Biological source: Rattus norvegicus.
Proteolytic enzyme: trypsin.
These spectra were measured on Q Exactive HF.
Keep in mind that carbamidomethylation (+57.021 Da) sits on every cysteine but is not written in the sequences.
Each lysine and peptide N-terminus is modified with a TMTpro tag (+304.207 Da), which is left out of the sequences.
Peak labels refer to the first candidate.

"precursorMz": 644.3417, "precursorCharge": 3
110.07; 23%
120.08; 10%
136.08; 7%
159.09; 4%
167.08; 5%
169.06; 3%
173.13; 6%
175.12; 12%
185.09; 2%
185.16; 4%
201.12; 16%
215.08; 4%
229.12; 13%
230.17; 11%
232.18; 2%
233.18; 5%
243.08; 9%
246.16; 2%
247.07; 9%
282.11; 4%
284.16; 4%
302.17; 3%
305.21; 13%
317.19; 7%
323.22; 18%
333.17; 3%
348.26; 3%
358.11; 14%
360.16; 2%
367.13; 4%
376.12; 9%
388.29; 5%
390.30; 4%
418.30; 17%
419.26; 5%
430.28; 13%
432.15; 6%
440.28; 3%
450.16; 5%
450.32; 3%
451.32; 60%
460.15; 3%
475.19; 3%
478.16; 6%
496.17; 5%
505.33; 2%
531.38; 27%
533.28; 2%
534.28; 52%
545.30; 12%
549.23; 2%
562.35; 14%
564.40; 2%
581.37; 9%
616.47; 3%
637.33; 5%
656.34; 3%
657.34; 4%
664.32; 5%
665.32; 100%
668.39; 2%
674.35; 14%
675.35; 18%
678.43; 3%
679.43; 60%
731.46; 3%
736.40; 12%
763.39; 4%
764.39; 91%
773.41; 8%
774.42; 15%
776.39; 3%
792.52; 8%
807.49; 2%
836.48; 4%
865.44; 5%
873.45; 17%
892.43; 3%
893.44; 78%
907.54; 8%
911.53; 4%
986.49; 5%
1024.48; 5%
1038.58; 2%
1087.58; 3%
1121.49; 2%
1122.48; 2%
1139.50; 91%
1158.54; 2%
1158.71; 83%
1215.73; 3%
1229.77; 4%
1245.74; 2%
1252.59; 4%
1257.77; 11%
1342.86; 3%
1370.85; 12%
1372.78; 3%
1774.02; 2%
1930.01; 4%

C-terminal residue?
Lysine, K.

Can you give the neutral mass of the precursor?
1930.003 Da, the result of (m/z minus 1.00728) times 3.

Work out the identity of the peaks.
| m/z | ion |
|---|---|
| 451.32 | y1 |
| 679.43 | y3 |
| 792.52 | y4 |
| 907.54 | y5 |
| 1038.58 | y6 |
| 419.26 | b1 |
| 534.28 | b2 |
| 665.32 | b3 |
| 764.39 | b4 |
| 893.44 | b5 |
| 1024.48 | b6 |
| 1139.50 | b7 |
| 1252.59 | b8 |
| 562.35 | y2-18 |
| 1121.49 | b7-18 |
| 1122.48 | b7-17 |
| 637.33 | a3 |
| 736.40 | a4 |
| 865.44 | a5 |
| 201.12 | int(VE-28) |
| 229.12 | int(VE) |
| 247.07 | int(DM) |
| 358.11 | int(EMD-18) |
| 360.16 | int(MVE) |
| 376.12 | int(EMD) |
| 475.19 | int(DMVE) |
| 305.21 | tag ion |

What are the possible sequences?
NDMVEMDIVEK
Estimated probability: 99%

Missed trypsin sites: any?
None.